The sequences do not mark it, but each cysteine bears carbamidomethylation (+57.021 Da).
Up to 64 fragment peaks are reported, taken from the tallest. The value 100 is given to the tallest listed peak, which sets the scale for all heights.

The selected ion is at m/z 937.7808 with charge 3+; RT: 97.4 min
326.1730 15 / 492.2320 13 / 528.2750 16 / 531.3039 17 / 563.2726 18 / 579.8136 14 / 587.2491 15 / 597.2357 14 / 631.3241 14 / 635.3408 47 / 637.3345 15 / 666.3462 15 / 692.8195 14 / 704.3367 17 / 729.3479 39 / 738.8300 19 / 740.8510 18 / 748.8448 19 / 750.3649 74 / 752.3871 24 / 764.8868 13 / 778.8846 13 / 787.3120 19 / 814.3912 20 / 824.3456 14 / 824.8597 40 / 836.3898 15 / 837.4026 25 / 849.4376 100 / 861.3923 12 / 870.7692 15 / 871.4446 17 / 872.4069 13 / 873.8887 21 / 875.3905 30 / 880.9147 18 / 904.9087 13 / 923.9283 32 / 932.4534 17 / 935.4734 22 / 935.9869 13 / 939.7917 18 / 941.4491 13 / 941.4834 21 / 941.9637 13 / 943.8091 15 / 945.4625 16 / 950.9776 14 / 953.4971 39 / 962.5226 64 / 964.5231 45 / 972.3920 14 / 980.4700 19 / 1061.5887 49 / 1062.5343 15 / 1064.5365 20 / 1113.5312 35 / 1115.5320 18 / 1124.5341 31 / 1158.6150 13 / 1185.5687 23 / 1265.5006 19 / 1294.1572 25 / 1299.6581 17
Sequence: SNYCYVNATLQSLLACPAFFNVMK (0.60)
Observed mass: 2810.321 Da
Ion assignments:
953.50	y_8
1113.53	y_9
787.31	b_6
972.39	b_8

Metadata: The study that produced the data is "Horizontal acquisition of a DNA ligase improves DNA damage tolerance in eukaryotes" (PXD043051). In terms of species, the sample is from Adineta vaga. Sample conditions: material: whole animal soluble protein extract. Digestion protease: trypsin. Instrument of acquisition: timsTOF Pro.